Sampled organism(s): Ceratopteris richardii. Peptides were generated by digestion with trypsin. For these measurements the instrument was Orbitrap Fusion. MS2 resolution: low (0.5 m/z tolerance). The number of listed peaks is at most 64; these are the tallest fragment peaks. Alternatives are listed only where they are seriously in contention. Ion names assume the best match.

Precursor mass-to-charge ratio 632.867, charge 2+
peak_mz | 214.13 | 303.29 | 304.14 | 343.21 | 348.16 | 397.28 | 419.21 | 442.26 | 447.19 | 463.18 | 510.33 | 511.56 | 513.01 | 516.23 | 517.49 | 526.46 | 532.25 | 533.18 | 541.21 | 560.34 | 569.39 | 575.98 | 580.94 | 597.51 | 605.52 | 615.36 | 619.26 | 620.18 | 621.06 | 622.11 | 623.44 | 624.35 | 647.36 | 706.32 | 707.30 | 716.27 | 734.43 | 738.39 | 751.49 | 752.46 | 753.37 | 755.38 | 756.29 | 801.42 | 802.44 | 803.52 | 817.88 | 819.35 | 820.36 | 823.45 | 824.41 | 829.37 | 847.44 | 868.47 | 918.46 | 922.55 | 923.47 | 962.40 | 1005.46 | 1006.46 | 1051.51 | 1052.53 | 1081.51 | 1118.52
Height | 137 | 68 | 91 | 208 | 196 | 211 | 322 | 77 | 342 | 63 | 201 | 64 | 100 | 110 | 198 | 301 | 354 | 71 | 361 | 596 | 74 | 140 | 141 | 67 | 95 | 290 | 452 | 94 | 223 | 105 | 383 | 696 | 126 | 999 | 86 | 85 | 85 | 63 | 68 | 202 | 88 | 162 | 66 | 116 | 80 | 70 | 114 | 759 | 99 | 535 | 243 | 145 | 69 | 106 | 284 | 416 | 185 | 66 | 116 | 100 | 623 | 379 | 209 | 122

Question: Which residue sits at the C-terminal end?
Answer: Lysine, K.

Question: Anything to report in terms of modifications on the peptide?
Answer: Negative.

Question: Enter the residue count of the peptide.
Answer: 11 amino acid residues.

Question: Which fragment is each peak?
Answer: y3 +HIK (397.28) | y4 +L (510.33) | y5 +L (623.44) | y6 +E (752.46) | y7 +A (823.45) | y8 +V (922.55) | y9 +E (1051.51) | y9^2 (526.46) | y10^2 +V (575.98) | b2 +NV (214.13) | b3 +E (343.21) | b4 +V (442.26) | b7 +AEL (755.38) | b8 +L (868.47) | b9 +H (1005.46) | b10 +I (1118.52) | y6-H2O (734.43) | y9-H2O^2 (517.49) | b7-NH3 (738.39) | y6 iso1 (753.37) | b7 iso1 (756.29) | y7 iso1 (824.41) | y8 iso1 (923.47) | y9 iso1 (1052.53)

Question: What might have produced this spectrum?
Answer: NVEVAELLHIK, 99%

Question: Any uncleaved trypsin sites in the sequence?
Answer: Zero missed sites.

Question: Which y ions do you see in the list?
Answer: y3, y4, y5, y6, y7, y8, y9 and y10.

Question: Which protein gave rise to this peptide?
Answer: Protein disulfide-isomerase (KP509_28G020200, A0A8T2RBT0), residues 251 to 261.